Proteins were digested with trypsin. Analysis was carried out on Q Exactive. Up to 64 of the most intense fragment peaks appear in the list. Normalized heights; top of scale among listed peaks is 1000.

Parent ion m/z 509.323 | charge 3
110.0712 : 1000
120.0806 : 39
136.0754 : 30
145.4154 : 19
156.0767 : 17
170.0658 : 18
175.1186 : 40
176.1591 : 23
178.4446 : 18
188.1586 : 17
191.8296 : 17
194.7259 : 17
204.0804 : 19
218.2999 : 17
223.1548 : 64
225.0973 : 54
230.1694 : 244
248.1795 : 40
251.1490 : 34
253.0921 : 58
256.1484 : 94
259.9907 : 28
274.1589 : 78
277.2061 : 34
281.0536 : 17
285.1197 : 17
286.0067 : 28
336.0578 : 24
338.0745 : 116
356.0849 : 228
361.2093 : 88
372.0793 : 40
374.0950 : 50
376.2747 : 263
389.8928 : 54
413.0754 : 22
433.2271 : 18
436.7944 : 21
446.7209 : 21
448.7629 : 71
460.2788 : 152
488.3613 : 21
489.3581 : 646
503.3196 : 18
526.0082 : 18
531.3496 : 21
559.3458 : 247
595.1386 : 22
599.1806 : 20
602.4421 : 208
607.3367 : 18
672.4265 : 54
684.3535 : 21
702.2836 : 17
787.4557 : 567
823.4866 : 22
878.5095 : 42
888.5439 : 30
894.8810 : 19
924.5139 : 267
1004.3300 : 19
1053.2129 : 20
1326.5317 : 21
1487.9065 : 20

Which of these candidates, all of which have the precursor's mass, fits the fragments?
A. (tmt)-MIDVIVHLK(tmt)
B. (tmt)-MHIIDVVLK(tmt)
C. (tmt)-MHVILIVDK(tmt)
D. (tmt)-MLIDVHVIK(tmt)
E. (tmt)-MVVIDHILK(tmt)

E, that is, (tmt)-MVVIDHILK(tmt). Matching the b and y ions to the spectrum gives 3 for A, 3 for B, 2 for C, 3 for D and 9 for E.

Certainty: secure
Annotation: 376.2747 = y1 | 489.3581 = y2 | 602.4421 = y3 | 361.2093 = b1 | 460.2788 = b2 | 559.3458 = b3 | 672.4265 = b4 | 787.4557 = b5 | 924.5139 = b6 | 531.3496 = a3 | 503.3196 = precursor-H2O+++ | 223.1548 = int(HI-CO) | 225.0973 = int(DH-CO) | 251.1490 = int(HI) | 253.0921 = int(DH) | 110.0712 = imm(H) | 230.1694 = tag ion